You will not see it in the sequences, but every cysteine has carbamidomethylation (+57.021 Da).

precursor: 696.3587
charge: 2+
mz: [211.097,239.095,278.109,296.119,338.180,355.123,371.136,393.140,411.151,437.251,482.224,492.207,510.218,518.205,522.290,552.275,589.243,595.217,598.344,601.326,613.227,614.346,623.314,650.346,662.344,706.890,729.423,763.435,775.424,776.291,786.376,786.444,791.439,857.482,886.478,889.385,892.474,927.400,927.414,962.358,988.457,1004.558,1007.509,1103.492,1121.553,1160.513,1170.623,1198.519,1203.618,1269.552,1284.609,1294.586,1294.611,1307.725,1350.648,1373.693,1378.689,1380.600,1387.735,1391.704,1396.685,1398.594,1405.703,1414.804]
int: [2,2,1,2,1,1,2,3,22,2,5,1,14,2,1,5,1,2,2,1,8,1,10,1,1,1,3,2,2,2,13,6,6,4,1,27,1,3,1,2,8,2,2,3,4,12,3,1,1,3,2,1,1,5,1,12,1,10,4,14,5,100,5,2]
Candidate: QQMFAGPSSLGLR, probability 90%
Modified residues: none; Calculated monoisotopic mass: 1390.7027 Da; Bond coverage: 4 of 12; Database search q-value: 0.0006; Protein match: Nuclear receptor coactivator 3 (Ncoa3, O09000); Location: 818-830; Precursor neutral mass: 1390.703 Da
Annotation:
* 729.42 = y7
* 786.44 = y8 +G
* 857.48 = y9 +A
* 1004.56 = y10 +F
* 623.31 = y12-H2O++
* 371.14 = b3-NH3
* 518.21 = b4-NH3
* 589.24 = b5-NH3
* 1391.70 = precursor

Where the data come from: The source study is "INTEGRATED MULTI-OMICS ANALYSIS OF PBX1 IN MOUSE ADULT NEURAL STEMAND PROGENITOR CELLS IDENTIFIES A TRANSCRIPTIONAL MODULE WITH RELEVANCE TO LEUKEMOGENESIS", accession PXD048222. The biological source of the sample is Mus musculus. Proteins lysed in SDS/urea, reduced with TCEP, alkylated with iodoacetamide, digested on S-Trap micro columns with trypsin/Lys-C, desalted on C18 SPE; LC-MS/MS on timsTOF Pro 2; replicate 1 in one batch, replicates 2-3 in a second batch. Digested with trypsin. Acquisition was done on timsTOF Pro 2. Charge deconvolution was applied to those fragments whose charge was readable.